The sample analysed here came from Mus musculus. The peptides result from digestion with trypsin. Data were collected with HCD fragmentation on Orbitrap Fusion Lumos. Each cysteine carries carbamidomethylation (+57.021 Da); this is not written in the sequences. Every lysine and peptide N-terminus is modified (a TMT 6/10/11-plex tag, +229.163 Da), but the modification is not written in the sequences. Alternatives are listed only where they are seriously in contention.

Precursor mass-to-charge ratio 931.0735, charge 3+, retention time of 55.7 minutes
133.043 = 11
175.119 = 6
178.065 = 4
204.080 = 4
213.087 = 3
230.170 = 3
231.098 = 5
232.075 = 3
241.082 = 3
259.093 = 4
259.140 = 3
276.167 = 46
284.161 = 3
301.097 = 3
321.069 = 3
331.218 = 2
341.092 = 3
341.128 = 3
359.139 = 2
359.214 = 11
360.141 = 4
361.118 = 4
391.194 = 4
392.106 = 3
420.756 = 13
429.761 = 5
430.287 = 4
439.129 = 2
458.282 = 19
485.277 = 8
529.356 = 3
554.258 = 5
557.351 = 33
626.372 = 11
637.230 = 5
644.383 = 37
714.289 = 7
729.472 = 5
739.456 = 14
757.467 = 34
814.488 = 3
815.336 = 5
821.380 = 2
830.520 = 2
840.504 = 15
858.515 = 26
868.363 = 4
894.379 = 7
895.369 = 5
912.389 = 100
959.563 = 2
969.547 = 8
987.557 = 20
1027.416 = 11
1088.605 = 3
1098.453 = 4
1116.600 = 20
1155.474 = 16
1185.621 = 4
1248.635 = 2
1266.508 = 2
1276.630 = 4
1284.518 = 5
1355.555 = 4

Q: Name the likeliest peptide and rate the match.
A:
* EVVSLTEECCAEGADPTCYDTR (prob. 0.99)

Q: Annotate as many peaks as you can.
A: imm C(cam) at 133.043, y(1) at 175.119, int. CA-CO at 204.080, int. DP at 213.087, cleaved tag at 230.170, int. TE at 231.098, int. CA at 232.075, int. EE-H2O at 241.082, int. EE at 259.093, y(2)-NH3 at 259.140, y(2) at 276.167, int. CC at 321.069, a(1) at 331.218, int. PTC-H2O at 341.128, int. PTC at 359.139, b(1) at 359.214, int. TEE at 360.141, int. CAE at 361.118, y(3) at 391.194, int. CCA at 392.106, a(2) at 430.287, int. CYD at 439.129, b(2) at 458.282, a(3) at 529.356, y(4) at 554.258, b(3) at 557.351, b(4)-H2O at 626.372, int. PTCYD at 637.230, b(4) at 644.383, y(5) at 714.289, a(5) at 729.472, b(5)-H2O at 739.456, b(5) at 757.467, y(6) at 815.336, a(6) at 830.520, b(6)-H2O at 840.504, b(6) at 858.515, y(7)-H2O at 894.379, y(7)-NH3 at 895.369, y(7) at 912.389, a(7) at 959.563, b(7)-H2O at 969.547, b(7) at 987.557, y(8) at 1027.416, a(8) at 1088.605, y(9) at 1098.453, b(8) at 1116.600, y(10) at 1155.474, a(9) at 1248.635, y(11)-H2O at 1266.508, b(9) at 1276.630, y(11) at 1284.518, y(12) at 1355.555

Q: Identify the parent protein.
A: Vitamin D-binding protein (Gc, P21614), residues 66 to 87.

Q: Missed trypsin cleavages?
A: None.